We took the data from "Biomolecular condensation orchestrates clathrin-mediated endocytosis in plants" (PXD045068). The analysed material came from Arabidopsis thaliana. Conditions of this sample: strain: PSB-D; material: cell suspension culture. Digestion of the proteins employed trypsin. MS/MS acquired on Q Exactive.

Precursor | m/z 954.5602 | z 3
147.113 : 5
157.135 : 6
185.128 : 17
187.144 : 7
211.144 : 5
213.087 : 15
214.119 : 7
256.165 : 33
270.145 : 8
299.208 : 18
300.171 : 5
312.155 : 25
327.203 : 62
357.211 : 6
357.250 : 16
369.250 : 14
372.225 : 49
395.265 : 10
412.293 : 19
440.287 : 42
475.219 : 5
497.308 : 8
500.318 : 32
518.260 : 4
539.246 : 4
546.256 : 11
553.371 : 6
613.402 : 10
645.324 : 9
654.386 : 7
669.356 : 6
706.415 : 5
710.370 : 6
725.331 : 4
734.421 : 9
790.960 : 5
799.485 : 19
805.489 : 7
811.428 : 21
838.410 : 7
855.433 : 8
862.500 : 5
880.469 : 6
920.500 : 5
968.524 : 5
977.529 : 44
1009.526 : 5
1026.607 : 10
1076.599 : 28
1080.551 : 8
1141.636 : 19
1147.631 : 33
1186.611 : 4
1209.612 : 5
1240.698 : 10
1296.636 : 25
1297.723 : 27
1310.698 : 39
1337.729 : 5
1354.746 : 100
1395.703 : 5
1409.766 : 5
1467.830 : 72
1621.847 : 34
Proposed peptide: no confident match
Observed mass: 2860.659 Da
Part of the spectrum fits: LAAAILGGVDNIWIKPGAK, charge 2, m/z 954.06; its peaks: 147.113 -> y1, 185.128 -> b2, 256.165 -> b3, 327.203 -> b4, 372.225 -> y4, 440.287 -> b5, 500.318 -> y5, 553.371 -> b6, 613.402 -> y6, 799.485 -> y7, 1026.607 -> y9, 1141.636 -> y10, 1240.698 -> y11, 1297.723 -> y12, 1354.746 -> y13, 1467.830 -> y14